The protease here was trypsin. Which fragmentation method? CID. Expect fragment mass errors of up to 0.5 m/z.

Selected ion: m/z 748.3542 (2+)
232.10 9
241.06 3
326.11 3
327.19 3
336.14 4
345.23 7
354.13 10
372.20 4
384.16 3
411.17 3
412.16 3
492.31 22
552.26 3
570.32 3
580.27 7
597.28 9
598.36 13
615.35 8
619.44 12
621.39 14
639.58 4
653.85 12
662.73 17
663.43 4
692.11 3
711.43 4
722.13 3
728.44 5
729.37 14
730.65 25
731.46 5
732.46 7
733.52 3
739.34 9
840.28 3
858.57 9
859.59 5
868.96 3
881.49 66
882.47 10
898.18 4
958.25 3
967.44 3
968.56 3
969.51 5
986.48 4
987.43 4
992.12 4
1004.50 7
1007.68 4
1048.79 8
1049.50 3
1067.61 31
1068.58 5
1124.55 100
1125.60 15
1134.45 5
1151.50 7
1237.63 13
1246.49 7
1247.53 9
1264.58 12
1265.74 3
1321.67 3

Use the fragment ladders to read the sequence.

Precursor m/z 748.3542, charge 2+, neutral mass 1494.694 Da.

The y ions, taken from the C-terminus, build up from water plus a proton (19.018):
y2 232.10: +213.08 = a gap that could be G + R, or N + V
y3 345.23: +113.13 = L/I
y4 492.31: +147.08 = F
y5 621.39: +129.08 = E
y7 881.49: +260.10 = a gap that could be E + M, or F + L/I, or L/I + M(+15.99), or P + Y
y8 1067.61: +186.12 = W
y9 1124.55: +56.94 = G
y10 1237.63: +113.08 = L/I
How far from the last y ion to MH+? 258.07 = possibly E + E

The b ions, taken from the N-terminus, build up from a proton (1.007):
b ion 372.20: +371.19 = residues left unassigned
b ion 615.35: +243.15 = a gap that could be D + K/Q, or E + N, or G + W, or R + S
b ion 1004.50: +389.15 = residues left unassigned
b ion 1151.50: +147.00 = F
b ion 1264.58: +113.08 = L/I
b ion 1321.67: +57.09 = G
Difference between MH+ less water and the last b ion: 156.02 = R

Partial sequence: [258.07]LGW[260.10]EFLGR. Each L may be isoleucine.

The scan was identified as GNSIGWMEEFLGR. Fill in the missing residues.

The gap of 258.07 is GNS, calculated 258.096.
The gap of 260.10 is ME, calculated 260.083.
Calculated mass 1494.693 Da; observed 1494.694 Da.

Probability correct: 99%
Fragment ions:
y2: 232.10
b3-H2O: 241.06
y3-H2O: 327.19
y3: 345.23
b4-H2O: 354.13
b4: 372.20
b5-H2O: 411.17
b5-NH3: 412.16
y4: 492.31
b6-H2O: 597.28
b6-NH3: 598.36
b6: 615.35
y10++: 619.44
y5: 621.39
y11-H2O++: 653.85
y11++: 662.73
b7-H2O: 728.44
b7-NH3: 729.37
y6-H2O: 732.46
y6-H2O isotope: 733.52
parent-H2O++: 739.34
y7: 881.49
y7 isotope: 882.47
b9-H2O: 986.48
b9-NH3: 987.43
b9: 1004.50
y8-H2O: 1049.50
y8: 1067.61
y8 isotope: 1068.58
y9: 1124.55
y9 isotope: 1125.60
b10-NH3: 1134.45
b10: 1151.50
y10: 1237.63
b11-H2O: 1246.49
b11-NH3: 1247.53
b11: 1264.58
b11 isotope: 1265.74
b12: 1321.67